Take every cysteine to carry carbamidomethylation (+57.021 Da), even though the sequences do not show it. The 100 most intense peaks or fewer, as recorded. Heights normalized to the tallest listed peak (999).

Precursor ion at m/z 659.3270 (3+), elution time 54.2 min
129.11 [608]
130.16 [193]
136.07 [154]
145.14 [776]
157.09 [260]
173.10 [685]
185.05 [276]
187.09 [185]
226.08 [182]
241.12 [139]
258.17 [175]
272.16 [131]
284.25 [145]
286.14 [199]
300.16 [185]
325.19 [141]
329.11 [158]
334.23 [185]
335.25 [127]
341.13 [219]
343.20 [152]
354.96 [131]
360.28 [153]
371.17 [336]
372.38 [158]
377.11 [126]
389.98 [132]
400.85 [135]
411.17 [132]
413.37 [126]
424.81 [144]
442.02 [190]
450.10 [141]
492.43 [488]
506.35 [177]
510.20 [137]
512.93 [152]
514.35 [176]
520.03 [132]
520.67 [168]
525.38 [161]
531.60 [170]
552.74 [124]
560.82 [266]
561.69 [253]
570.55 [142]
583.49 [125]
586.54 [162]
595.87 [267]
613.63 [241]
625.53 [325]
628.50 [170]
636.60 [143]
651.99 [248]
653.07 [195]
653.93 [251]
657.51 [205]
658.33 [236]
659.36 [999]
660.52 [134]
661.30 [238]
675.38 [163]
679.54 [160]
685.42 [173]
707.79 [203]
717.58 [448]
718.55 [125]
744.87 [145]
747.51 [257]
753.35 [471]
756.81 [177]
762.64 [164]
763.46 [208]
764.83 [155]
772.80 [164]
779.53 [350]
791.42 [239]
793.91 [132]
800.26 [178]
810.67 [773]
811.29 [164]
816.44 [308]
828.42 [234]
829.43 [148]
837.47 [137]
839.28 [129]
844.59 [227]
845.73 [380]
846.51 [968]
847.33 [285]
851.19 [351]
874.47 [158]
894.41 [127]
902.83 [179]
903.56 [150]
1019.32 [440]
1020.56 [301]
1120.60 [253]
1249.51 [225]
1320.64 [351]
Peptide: TAIADAIAETGAESPKDMGK
Match confidence: 0.99
Formula: C82H138N22O32S | Theoretical neutral mass: 1974.9568 Da | Matched intensity: 31% | Bond coverage: 11 of 19 | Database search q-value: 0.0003 | Order not fixed by the main ion series: T1-A2, G11-S14, P15-K16, D17-K20
What each peak is: 450.10 (y4), 675.38 (y6), 1019.32 (y10), 510.20 (y10++), 1120.60 (y11), 560.82 (y11++), 1249.51 (y12), 625.53 (y12++), 1320.64 (y13), 717.58 (y14++), 753.35 (y15++), 810.67 (y16++), 845.73 (y17++), 902.83 (y18++), 173.10 (b2), 286.14 (b3), 129.11 (y1-H2O), 187.09 (y2-NH3), 525.38 (b6-H2O), 145.14 (a2), 258.17 (a3)

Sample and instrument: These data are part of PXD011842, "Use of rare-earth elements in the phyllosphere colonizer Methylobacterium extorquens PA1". The sample derives from Methylorubrum extorquens PA1. Sample conditions: strain: PA1; material: bacterial cells. For digestion, trypsin was used. Instrument used: Orbitrap Fusion. Fragmentation used: HCD. Low-resolution MS/MS; allow 0.5 m/z on fragment masses.